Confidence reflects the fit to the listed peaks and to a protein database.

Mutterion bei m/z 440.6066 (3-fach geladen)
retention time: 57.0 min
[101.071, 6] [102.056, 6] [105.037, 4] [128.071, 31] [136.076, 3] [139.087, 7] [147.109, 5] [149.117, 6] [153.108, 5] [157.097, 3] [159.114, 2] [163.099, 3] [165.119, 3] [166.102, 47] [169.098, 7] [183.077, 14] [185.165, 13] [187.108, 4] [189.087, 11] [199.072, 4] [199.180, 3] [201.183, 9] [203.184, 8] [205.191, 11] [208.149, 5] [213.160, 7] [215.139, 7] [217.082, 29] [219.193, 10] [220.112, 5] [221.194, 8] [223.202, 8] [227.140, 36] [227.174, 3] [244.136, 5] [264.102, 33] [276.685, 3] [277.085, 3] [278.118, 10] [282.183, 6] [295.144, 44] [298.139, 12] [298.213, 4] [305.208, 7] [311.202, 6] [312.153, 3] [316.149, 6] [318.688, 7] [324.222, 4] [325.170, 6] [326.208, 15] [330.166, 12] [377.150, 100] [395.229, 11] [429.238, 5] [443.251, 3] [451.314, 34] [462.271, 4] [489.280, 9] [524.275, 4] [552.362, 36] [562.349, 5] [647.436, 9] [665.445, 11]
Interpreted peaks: 451.31 [y1]; 552.36 [y2]; 276.69 [y2++]; 665.45 [y3]; 227.14 [b2]; 326.21 [b3]; 647.44 [y3-H2O]; 324.22 [y3-H2O++]; 395.23 [b4-H2O]; 524.28 [b5-H2O]; 298.21 [a3]; 298.14 [internal-VSE-H2O]; 312.15 [internal-SEI-H2O]; 316.15 [internal-VSE]; 330.17 [internal-SEI]; 102.06 [imm. E]
Peptide call: (ac)-ALVSEILTK(itraq8) (98%)
Modifications: acetylation on the N-terminus and an iTRAQ 8-plex tag on K9
Elemental formula: C53[13C]7H106N13[15N]O18
Calculated monoisotopic mass: 1318.8015 Da
Mass error: -2.6 ppm
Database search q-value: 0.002
Stretches of unproven order: A1-L2, S4-I6

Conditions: Protease: trypsin. Acquired on Q Exactive.